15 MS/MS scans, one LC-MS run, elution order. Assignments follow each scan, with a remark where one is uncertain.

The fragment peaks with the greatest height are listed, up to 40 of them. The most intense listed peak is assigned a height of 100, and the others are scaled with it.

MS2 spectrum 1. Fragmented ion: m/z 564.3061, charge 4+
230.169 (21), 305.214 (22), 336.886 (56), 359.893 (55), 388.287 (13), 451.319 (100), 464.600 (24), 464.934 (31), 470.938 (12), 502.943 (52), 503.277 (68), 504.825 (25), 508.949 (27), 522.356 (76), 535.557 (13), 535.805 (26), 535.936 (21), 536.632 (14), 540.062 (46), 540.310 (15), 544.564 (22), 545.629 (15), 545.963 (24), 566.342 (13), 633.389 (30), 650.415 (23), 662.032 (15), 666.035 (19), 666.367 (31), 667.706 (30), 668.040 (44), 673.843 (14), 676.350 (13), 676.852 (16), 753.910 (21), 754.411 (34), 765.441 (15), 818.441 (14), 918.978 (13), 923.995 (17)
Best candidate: (tmtpro)-RK(tmtpro)DS(ph)AQDDQAK(tmtpro)
Estimated confidence: 99%
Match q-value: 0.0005
Fragment ions: y1+ 451.319, y2+ 522.356, b3+++ 336.886, b8-H3PO4++ 13C 754.411, y3-NH3+ 633.389, b3++ 504.825, y3+ 650.415, tag ion 305.214, b8-H3PO4++ 753.910, y4+ 765.441

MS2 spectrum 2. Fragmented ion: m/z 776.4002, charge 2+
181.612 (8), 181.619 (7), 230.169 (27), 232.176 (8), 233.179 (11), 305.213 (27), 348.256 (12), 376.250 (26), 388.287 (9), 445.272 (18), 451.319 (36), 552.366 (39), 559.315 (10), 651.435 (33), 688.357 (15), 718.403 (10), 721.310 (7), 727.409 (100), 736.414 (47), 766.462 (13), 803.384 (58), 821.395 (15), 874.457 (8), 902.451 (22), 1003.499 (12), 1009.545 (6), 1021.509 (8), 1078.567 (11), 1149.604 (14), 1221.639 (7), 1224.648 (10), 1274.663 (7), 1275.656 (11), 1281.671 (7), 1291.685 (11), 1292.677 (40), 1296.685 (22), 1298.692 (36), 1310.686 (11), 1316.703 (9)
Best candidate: (tmtpro)-AS(ph)NEDVTK(tmtpro)
Estimated confidence: 99%
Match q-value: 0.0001
Fragment ions: prec-H3PO4++ 727.409, b5-H3PO4+ 803.384, y2+ 552.366, y1+ 451.319, y3+ 651.435, tag ion 305.213, b1+ 376.250, b6-H3PO4+ 902.451, b2-H3PO4+ 445.272, b4-H3PO4+ 688.357, y4+ 766.462, a1+ 348.256, b7-H3PO4+ 1003.499, y7-H3PO4+ 1078.567, b3-H3PO4+ 559.315, y6+ 1009.545

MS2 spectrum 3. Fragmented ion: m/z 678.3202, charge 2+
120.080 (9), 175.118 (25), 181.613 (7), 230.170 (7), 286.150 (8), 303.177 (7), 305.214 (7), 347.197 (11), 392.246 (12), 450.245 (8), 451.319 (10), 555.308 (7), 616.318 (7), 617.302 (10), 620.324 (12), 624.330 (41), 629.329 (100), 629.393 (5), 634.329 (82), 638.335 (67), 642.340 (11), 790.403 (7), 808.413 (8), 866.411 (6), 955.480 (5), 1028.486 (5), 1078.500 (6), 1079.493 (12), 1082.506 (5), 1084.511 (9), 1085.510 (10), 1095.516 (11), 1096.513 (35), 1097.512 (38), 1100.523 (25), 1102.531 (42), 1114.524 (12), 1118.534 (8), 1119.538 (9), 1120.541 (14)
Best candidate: (tmtpro)-SYS(ph)PSFQR
Estimated confidence: 98%
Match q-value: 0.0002
Fragment ions: prec-H3PO4++ 629.329, y5+ 634.329, b3-H3PO4+ 624.330, y1+ 175.118, b1+ 392.246, y5-NH3+ 617.302, immonium F 120.080, y2-NH3+ 286.150, y3+ 450.245, b5-H3PO4+ 808.413, y2+ 303.177, b2+ 555.308, tag ion 305.214, y5-H2O+ 616.318, y7-H3PO4+ 866.411, b6-H3PO4+ 955.480

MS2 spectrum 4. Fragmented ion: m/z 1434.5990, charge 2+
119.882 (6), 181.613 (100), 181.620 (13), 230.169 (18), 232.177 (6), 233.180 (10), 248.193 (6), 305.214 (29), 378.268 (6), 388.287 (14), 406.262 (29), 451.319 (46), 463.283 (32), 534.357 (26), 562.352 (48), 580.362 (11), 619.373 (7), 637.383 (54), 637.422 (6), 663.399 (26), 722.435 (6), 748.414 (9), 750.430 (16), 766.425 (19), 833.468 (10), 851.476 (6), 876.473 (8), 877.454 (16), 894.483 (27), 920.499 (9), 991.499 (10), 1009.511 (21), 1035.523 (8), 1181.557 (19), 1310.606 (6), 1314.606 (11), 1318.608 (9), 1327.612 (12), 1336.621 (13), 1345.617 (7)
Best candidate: (tmtpro)-TGVTSTS(ph)DS(ph)EEEGDDQEGEK(tmtpro)
Estimated confidence: 95%
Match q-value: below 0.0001
Fragment ions: y3+ 637.383, b3+ 562.352, y1+ 451.319, b2+ 463.283, b1+ 406.262, tag ion 305.214, y5+ 894.483, a3+ 534.357, b4+ 663.399, y6+ 1009.511, y8+ 1181.557, y4+ 766.425, b5+ 750.430, y5-NH3+ 877.454, y2+ 580.362, y6-H2O+ 991.499, b6-H2O+ 833.468, y4-H2O+ 748.414, b7-H3PO4+ 920.499, y5-H2O+ 876.473, b8-H3PO4+ 1035.523, y3-H2O+ 619.373, a1+ 378.268, a5+ 722.435, y9+ 1310.606, b6+ 851.476

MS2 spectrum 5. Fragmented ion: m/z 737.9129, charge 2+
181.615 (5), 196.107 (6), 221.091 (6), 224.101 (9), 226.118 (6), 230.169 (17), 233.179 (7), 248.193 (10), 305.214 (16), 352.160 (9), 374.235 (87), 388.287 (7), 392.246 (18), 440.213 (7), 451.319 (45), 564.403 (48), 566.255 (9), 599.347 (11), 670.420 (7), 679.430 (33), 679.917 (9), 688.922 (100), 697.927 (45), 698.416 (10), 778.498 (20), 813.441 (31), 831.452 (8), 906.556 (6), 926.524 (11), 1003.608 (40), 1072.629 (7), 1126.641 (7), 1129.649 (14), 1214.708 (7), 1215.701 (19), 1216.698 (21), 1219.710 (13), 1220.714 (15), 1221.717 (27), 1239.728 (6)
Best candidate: (tmtpro)-S(ph)PQVDIK(tmtpro)
Estimated confidence: 99%
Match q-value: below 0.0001
Fragment ions: prec-H3PO4++ 688.922, y2+ 564.403, y1+ 451.319, y6+ 1003.608, y3+ 679.430, b5-H3PO4+ 813.441, y4+ 778.498, tag ion 305.214, b3-H3PO4+ 599.347, b6-H3PO4+ 926.524, b4-H3PO4+ 698.416, int PQVD 440.213, int PQ 226.118, y5+ 906.556

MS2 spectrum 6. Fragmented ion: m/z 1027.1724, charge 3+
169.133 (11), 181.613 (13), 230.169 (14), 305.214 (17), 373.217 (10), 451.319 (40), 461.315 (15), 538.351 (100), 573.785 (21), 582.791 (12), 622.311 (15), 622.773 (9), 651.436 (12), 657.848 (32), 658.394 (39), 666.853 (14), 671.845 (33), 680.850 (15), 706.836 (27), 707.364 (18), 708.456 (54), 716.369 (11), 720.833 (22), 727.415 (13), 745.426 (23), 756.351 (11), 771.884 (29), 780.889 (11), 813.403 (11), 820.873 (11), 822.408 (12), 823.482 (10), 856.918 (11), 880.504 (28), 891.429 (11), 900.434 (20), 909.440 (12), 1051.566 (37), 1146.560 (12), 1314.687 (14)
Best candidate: (tmtpro)-RQSS(ph)PSC(cam)GPVAETSSIGNGDGISK(tmtpro)
Estimated confidence: 60%
Lower-ranked matches: (tmtpro)-RQS(ph)SPSC(cam)GPVAETSSIGNGDGISK(tmtpro), 35%
Same sequence; the site is what is uncertain.
Fragment ions for the leading candidate: y2+ 538.351, y4+ 708.456, y1+ 451.319, b3-H2O+ 658.394, y8+ 1051.566, b10-H3PO4++ 671.845, b12-H3PO4++ 771.884, y6+ 880.504, b4-H3PO4+ 745.426, b10++ 720.833, b8-H3PO4++ 573.785, b11-H3PO4++ 707.364, tag ion 305.214, b9-H3PO4++ 622.311, b1+ 461.315, b15-H3PO4++ 909.440, b13-H3PO4++ 822.408, b8-H3PO4+ 1146.560, y3+ 651.436, b12++ 820.873, b11++ 756.351, y5+ 823.482, b4-H3PO4++ 373.217, b8++ 622.773

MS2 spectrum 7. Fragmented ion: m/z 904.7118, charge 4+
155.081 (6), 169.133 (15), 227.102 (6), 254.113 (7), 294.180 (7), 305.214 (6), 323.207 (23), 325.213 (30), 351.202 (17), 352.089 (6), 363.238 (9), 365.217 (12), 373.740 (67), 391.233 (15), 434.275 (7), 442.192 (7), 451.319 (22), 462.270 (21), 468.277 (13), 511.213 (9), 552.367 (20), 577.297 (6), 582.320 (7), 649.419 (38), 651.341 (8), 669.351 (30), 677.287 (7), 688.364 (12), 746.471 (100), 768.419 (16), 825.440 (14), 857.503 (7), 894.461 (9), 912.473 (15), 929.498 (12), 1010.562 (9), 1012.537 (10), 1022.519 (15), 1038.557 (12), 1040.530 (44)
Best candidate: (tmtpro)-YGGSVGSQPPPVAPEPGPVPSS(ph)PSQEPPTK(tmtpro)
Estimated confidence: 60%
Lower-ranked matches: (tmtpro)-YGGSVGSQPPPVAPEPGPVPS(ph)SPSQEPPTK(tmtpro), 15%; (tmtpro)-YGGSVGSQPPPVAPEPGPVPSSPS(ph)QEPPTK(tmtpro), 10%
Same sequence; the site is what is uncertain.
Fragment ions for the leading candidate: y4+ 746.471, y4++ 373.740, b8+ 1040.530, y3+ 649.419, b4+ 669.351, y3++ 325.213, y1+ 451.319, int PPPVA 462.270, y2+ 552.367, int PGPV 351.202, b5+ 768.419, b7+ 912.473, int PPPV 391.233, b8-H2O+ 1022.519, b6+ 825.440, b1+ 468.277, int PPVA 365.217, a8+ 1012.537, b7-H2O+ 894.461, b4-H2O+ 651.341, y5-H2O+ 857.503, int PSQE 442.192, b3+ 582.320, int PPV 294.180, int PG 155.081, int PE 227.102, int PSS(ph) 352.089, int PEPGPV 577.297, tag ion 305.214

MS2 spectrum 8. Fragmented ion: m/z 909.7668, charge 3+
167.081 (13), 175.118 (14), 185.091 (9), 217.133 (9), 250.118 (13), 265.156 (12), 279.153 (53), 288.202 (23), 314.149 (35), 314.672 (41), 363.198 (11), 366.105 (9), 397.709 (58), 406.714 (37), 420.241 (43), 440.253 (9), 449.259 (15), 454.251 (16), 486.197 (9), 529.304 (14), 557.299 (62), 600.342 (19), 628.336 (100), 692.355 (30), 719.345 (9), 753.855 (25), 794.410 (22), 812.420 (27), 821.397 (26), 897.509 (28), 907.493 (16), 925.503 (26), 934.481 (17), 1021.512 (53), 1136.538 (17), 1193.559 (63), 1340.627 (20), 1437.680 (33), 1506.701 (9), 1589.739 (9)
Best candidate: (tmtpro)-DHAPSIPTS(ph)PFGDSLESSTELR
Estimated confidence: 98%
Fragment ions: b3+ 628.336, y11+ 1193.559, b2+ 557.299, b5-H2O++ 397.709, b2++ 279.153, y9+ 1021.512, b1+ 420.241, b3++ 314.672, b5++ 406.714, y13+ 1437.680, y6+ 692.355, a6+ 897.509, b5+ 812.420, b6+ 925.503, y7+ 821.397, y14-H3PO4++ 753.855, y2+ 288.202, b5-H2O+ 794.410, y12+ 1340.627, a3+ 600.342, y10+ 1136.538, y8+ 934.481, b6-H2O++ 454.251, b6-H2O+ 907.493, y1+ 175.118, a2+ 529.304, int PS-H2O 167.081, b4++ 363.198, int PTS(ph) 366.105, y14-H3PO4+ 1506.701, int PS 185.091, y13++ 719.345

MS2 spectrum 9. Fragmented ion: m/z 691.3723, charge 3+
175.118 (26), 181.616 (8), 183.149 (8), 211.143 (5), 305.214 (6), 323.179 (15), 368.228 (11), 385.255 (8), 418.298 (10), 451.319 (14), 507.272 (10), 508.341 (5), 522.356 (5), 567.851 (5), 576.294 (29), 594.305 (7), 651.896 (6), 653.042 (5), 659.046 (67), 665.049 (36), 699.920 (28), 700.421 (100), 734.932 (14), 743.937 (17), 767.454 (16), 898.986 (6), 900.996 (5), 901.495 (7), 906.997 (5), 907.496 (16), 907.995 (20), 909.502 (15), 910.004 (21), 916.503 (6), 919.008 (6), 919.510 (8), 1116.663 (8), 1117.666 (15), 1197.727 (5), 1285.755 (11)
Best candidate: (tmtpro)-SDS(ph)PPAPLRPWVPLR
Estimated confidence: 90%
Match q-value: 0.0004
Fragment ions: b3-H3PO4+ 576.294, y12++ 699.920, y1+ 175.118, y6+ 767.454, y3-NH3+ 368.228, b2+ 507.272, y9-NH3+ 1116.663, y3+ 385.255, tag ion 305.214

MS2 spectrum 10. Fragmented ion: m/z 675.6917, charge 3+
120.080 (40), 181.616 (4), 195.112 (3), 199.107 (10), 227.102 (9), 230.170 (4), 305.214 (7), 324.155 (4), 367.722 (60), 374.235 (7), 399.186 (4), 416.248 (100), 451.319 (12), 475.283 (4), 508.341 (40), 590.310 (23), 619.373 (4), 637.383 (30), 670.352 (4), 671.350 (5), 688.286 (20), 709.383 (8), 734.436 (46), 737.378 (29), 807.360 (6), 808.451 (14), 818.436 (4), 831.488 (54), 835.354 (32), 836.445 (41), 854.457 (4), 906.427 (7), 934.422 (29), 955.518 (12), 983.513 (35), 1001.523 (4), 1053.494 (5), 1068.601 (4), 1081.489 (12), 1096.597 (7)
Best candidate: (tmtpro)-S(ph)TDFVFIPPEGK(tmtpro)
Estimated confidence: 75%
Lower-ranked matches: (tmtpro)-ST(ph)DFVFIPPEGK(tmtpro), 25%
Same sequence; the site is what is uncertain.
Fragment ions for the leading candidate: y5++ 416.248, y4++ 367.722, y5+ 831.488, y4+ 734.436, b5-H3PO4+ 836.445, y2+ 508.341, immonium F 120.080, b6-H3PO4+ 983.513, b4+ 835.354, y3+ 637.383, b4-H3PO4+ 737.378, b5+ 934.422, b3-H3PO4+ 590.310, b3+ 688.286, b6+ 1081.489, y1+ 451.319, int PE-CO 199.107, int PE 227.102, a5+ 906.427, b7-H3PO4+ 1096.597, tag ion 305.214, a4+ 807.360, a6+ 1053.494, y3-H2O+ 619.373, int PPE 324.155, b2-H3PO4+ 475.283, int PP 195.112

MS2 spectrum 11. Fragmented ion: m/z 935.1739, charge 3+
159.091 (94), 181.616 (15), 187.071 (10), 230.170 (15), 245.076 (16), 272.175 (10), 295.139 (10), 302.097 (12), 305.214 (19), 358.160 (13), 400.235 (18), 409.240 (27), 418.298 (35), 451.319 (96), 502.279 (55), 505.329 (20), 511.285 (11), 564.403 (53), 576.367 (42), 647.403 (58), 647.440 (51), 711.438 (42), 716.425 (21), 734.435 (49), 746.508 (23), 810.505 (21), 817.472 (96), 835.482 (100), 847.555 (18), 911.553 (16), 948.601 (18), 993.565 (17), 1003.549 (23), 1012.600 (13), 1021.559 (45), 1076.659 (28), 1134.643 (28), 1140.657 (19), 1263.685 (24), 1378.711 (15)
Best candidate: (tmtpro)-LSAASTWLEDEGVGATTVM(ox)LK(tmtpro)
Estimated confidence: 99%
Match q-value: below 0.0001
Fragment ions: b6+ 835.482, y1+ 451.319, b6-H2O+ 817.472, immonium W 159.091, b4+ 647.403, y2+ 564.403, y3-CH4SO+ 647.440, b5+ 734.435, b7+ 1021.559, b3+ 576.367, y3+ 711.438, b1+ 418.298, b8+ 1134.643, y8-CH4SO+ 1076.659, b9+ 1263.685, y4-CH4SO+ 746.508, b7-H2O+ 1003.549, b5-H2O+ 716.425, y4+ 810.505, b2+ 505.329, tag ion 305.214, y8+ 1140.657, y5-CH4SO+ 847.555, y6-CH4SO+ 948.601, a7+ 993.565, int ED 245.076, y5+ 911.553, b10+ 1378.711, y6+ 1012.600, int LED 358.160, int DEG 302.097, int EG 187.071

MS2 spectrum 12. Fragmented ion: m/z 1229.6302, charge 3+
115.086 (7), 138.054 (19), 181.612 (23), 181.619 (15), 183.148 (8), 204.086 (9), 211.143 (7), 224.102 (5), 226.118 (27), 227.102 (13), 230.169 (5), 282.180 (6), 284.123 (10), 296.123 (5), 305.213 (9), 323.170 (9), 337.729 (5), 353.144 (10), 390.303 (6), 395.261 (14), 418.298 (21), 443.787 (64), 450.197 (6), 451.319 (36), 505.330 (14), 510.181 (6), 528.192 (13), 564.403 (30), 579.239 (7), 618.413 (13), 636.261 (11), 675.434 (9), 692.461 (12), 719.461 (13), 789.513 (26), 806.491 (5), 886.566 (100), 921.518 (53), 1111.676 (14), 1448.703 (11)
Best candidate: (tmtpro)-LSLTSDPEEGDPLALGPES(ph)PGEPQPPQLK(tmtpro)
Estimated confidence: 90%
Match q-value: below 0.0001
Fragment ions: y5+ 886.566, y5++ 443.787, b6+ 921.518, y1+ 451.319, y2+ 564.403, int PQ 226.118, y4+ 789.513, b1+ 418.298, y4++ 395.261, y7+ 1111.676, b2+ 505.330, int PEEGD 528.192, b4+ 719.461, int PE 227.102, b3+ 618.413, y3+ 692.461, b11+ 1448.703, int GPE 284.123, tag ion 305.213, y3-NH3+ 675.434, int PQP 323.170, int PL-CO 183.148, int PL 211.143, a1+ 390.303, int PLA 282.180, b5+ 806.491

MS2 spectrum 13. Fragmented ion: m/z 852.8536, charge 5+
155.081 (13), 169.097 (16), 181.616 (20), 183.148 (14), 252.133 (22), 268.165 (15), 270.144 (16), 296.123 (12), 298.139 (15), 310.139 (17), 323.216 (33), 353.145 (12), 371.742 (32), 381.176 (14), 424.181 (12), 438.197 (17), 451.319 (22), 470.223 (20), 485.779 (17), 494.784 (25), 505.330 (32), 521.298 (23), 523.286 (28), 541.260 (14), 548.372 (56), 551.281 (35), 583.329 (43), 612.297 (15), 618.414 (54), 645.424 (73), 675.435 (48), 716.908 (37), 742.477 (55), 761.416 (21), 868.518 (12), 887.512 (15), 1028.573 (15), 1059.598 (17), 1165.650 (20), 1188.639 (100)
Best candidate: (tmtpro)-TVLGPDTAEPATAEAAVAPPDAGLPLPGLPAEGS(ph)PPPK(tmtpro)
Estimated confidence: 90%
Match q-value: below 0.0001
Fragment ions: b9+ 1188.639, y3+ 645.424, y2+ 548.372, y4+ 742.477, b3+ 618.414, b4+ 675.435, y9-H3PO4++ 583.329, y12-H3PO4++ 716.908, int PPDAGL 551.281, y3++ 323.216, y4++ 371.742, b2+ 505.330, int PAT-H2O 252.133, y1+ 451.319, y9-H3PO4+ 1165.650, int PATAE 470.223, int PPDAG 438.197, b8+ 1059.598, int PPD 310.139, int PAT 270.144, int PA 169.097, int LGP 268.165, b6+ 887.512, int AEP 298.139, int PATAEA 541.260, int APPD 381.176, int GP 155.081, y6-H3PO4+ 868.518

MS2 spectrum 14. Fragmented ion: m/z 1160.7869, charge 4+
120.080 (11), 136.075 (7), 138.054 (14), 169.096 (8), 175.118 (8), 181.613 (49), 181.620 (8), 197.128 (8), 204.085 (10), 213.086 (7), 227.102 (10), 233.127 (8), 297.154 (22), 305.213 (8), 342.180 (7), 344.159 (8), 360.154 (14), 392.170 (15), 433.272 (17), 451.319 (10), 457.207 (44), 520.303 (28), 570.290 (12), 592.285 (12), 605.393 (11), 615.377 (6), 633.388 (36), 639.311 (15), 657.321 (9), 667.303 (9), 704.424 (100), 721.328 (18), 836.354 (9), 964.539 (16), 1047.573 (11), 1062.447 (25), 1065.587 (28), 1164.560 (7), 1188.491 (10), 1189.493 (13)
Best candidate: (tmtpro)-QSLAPYTPPFDLSYLTEPAQSAETIEEAGS(ph)PEDESLGC(cam)R
Estimated confidence: 85%
Fragment ions: b4+ 704.424, int PPFD 457.207, b3+ 633.388, b2+ 520.303, b7+ 1065.587, y9+ 1062.447, int PAQ 297.154, y6+ 721.328, b1+ 433.272, b6+ 964.539, y3+ 392.170, int PFD 360.154, y11-H3PO4+ 13C 1189.493, int PPFDL 570.290, y5+ 592.285, immonium F 120.080, a3+ 605.393, b7-H2O+ 1047.573, int EP 227.102, y11-H3PO4+ 1188.491, y7+ 836.354, int PPFDLS 657.321, int AP 169.096, tag ion 305.213, y1+ 175.118, immonium Y 136.075, int PPF 342.180, b3-H2O+ 615.377

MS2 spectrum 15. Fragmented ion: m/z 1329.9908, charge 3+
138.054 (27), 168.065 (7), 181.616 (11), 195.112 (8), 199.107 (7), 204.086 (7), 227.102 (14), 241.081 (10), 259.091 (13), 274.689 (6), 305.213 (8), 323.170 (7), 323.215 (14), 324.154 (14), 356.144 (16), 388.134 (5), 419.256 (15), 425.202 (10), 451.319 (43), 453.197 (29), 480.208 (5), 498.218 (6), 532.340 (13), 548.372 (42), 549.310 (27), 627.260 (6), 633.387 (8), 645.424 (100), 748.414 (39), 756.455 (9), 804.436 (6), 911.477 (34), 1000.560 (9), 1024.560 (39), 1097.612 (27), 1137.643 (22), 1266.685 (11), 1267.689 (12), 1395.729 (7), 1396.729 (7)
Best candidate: (tmtpro)-NITDYLIEEVSAEEEELLGS(ph)SGGAPPEEPPK(tmtpro)
Estimated confidence: 35%
Lower-ranked matches: (tmtpro)-NITDYLIEEVSAEEEELLGSS(ph)GGAPPEEPPK(tmtpro), 30%; (tmtpro)-NITDYLIEEVS(ph)AEEEELLGSSGGAPPEEPPK(tmtpro), 25%
Same sequence; the site is what is uncertain.
Fragment ions for the leading candidate: y3+ 645.424, y1+ 451.319, y2+ 548.372, b4+ 748.414, b6+ 1024.560, b5+ 911.477, int PPEE 453.197, y7+ 1097.612, y7++ 549.310, b7+ 1137.643, int PEE 356.144, b1+ 419.256, int PE 227.102, int PPE 324.154, y3++ 323.215, int EE 259.091, b2+ 532.340, b8+ 13C 1267.689, b8+ 1266.685, int EE-H2O 241.081, y4-H2O+ 756.455, y6+ 1000.560, tag ion 305.213, b3+ 633.387, int PP 195.112, b9+ 13C 1396.729, b9+ 1395.729, int PE-CO 199.107, int GAPP 323.170, y2++ 274.689, int EEE 388.134

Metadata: Sample organism: Homo sapiens. The sample: strain: RPE1; material: cells; tmt mix: wild type and Cdh1 mutant, barasertib and untreated. The protease here was trypsin. Instrument: Orbitrap Eclipse; fragmentation: HCD.